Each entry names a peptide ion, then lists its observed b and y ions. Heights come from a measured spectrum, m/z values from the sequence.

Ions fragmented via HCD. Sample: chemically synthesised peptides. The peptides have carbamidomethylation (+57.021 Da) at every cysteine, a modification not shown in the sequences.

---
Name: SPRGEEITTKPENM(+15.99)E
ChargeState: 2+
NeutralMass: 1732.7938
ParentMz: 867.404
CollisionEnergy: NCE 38
MZ: [1099.574, 635.234, 656.300, 971.479, 769.384, 870.432, 409.139, 295.096, 341.193, 527.257, 598.817, 663.338, 1325.670, 720.360, 763.329, 185.092, 1439.713, 148.060, 398.215]
RelativeIntensity: [1.00, 0.42, 0.37, 0.23, 0.20, 0.15, 0.14, 0.12, 0.11, 0.10, 0.10, 0.10, 0.06, 0.04, 0.04, 0.03, 0.03, 0.02, 0.02]
annotation: ["b10", "y5", "b6", "b9", "b7", "b8", "y3", "y2", "b3", "b5", "b11^2", "b12^2", "b12", "b13^2", "y6", "b2", "b13", "y1", "b4"]

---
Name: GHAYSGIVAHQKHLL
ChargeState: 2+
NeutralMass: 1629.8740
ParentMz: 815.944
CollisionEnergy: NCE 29
MZ: [195.088, 266.125, 750.397, 382.245, 1365.764, 718.904, 1436.801, 945.563, 1202.700, 686.326, 846.494, 429.188, 785.394, 1115.668, 856.431, 993.490, 573.242, 683.385]
RelativeIntensity: [1.00, 0.94, 0.72, 0.44, 0.41, 0.36, 0.31, 0.30, 0.27, 0.25, 0.23, 0.21, 0.21, 0.21, 0.18, 0.16, 0.15, 0.15]
annotation: ["b2", "b3", "b14^2", "y3", "y12", "y13^2", "y13", "y8", "y11", "b7", "y7", "b4", "b8", "y10", "b9", "b10", "b6", "y12^2"]

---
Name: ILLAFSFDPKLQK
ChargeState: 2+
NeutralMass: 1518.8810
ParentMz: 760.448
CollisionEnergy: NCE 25
MZ: [613.403, 647.364, 962.531, 1109.599, 227.175, 1180.636, 340.259, 907.492, 1293.720, 411.297, 875.499, 388.255, 555.303, 147.113, 558.365, 590.822, 703.906, 728.430, 1245.724]
RelativeIntensity: [1.00, 1.00, 0.72, 0.72, 0.67, 0.39, 0.33, 0.33, 0.33, 0.28, 0.28, 0.22, 0.22, 0.17, 0.17, 0.17, 0.17, 0.11, 0.11]
annotation: ["y5", "y11^2", "y8", "y9", "b2", "y10", "b3", "b8", "y11", "b4", "y7", "y3", "y9^2", "y1", "b5", "y10^2", "y12^2", "y6", "b11"]

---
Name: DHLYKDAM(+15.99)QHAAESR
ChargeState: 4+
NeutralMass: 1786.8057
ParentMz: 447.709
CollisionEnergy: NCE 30
MZ: [253.093, 462.231, 533.268, 366.177, 262.151, 391.194, 566.246, 419.189, 508.733, 670.327, 335.667, 474.886, 512.581, 630.294, 473.214, 529.241, 386.685, 628.280, 175.119, 267.138, 420.531, 798.385, 399.696, 442.868, 329.171, 711.825]
RelativeIntensity: [1.00, 0.89, 0.66, 0.58, 0.55, 0.47, 0.38, 0.24, 0.23, 0.17, 0.16, 0.16, 0.16, 0.16, 0.13, 0.13, 0.12, 0.12, 0.09, 0.08, 0.08, 0.07, 0.06, 0.06, 0.03, 0.03]
annotation: ["b2", "y4", "y5", "b3", "y2", "y3", "y10^2", "b10^3", "y9^2", "y6", "y6^2", "y12^3", "y13^3", "y11^2", "y8^2", "b4", "b6^2", "b10^2", "y1", "y5^2", "y11^3", "y7", "y7^2", "b11^3", "b5^2", "y12^2"]

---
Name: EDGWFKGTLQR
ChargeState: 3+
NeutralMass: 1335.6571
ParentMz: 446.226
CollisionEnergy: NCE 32
MZ: [574.331, 416.262, 425.251, 303.178, 702.426, 351.716, 175.119, 849.494, 546.801, 517.309, 604.315, 518.290, 208.634, 245.077]
RelativeIntensity: [1.00, 0.31, 0.27, 0.25, 0.23, 0.19, 0.14, 0.14, 0.13, 0.10, 0.06, 0.05, 0.03, 0.01]
annotation: ["y5", "y3", "y7^2", "y2", "y6", "y6^2", "y1", "y7", "y9^2", "y4", "y10^2", "y8^2", "y3^2", "b2"]

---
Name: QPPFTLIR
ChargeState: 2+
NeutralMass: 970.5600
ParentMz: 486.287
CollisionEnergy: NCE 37
MZ: [746.456, 502.335, 649.403, 175.119, 401.287, 288.203, 373.732, 422.258]
RelativeIntensity: [1.00, 0.27, 0.25, 0.20, 0.10, 0.07, 0.05, 0.03]
annotation: ["y6", "y4", "y5", "y1", "y3", "y2", "y6^2", "y7^2"]

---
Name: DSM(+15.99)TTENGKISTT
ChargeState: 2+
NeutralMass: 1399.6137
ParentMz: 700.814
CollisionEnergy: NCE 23
MZ: [221.113, 1093.483, 849.431, 950.479, 720.389, 1051.527, 599.785, 350.102, 1180.515, 606.346, 641.285, 308.145, 451.149, 590.761, 980.399, 547.245, 120.066, 681.240, 421.229, 552.197, 643.301, 795.283, 852.304, 549.324, 1281.563, 490.703, 203.066]
RelativeIntensity: [1.00, 0.97, 0.79, 0.67, 0.66, 0.63, 0.56, 0.54, 0.52, 0.50, 0.50, 0.44, 0.44, 0.40, 0.26, 0.24, 0.23, 0.22, 0.20, 0.20, 0.16, 0.16, 0.10, 0.09, 0.07, 0.06, 0.04]
annotation: ["y2", "b10", "y8", "y9", "y7", "y10", "y11^2", "b3", "b11", "y6", "b12^2", "y3", "b4", "b11^2", "b9", "b10^2", "y1", "b6", "y4", "b5", "y12^2", "b7", "b8", "y5", "b12", "b9^2", "b2"]

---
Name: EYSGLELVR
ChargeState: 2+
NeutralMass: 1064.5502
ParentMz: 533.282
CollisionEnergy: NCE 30
MZ: [773.452, 516.314, 686.420, 387.271, 629.398, 175.119, 274.187, 293.113, 315.203, 936.515, 387.229, 468.761]
RelativeIntensity: [1.00, 0.81, 0.49, 0.34, 0.25, 0.18, 0.16, 0.11, 0.05, 0.04, 0.03, 0.01]
annotation: ["y7", "y4", "y6", "y3", "y5", "y1", "y2", "b2", "y5^2", "y8", "y7^2", "y8^2"]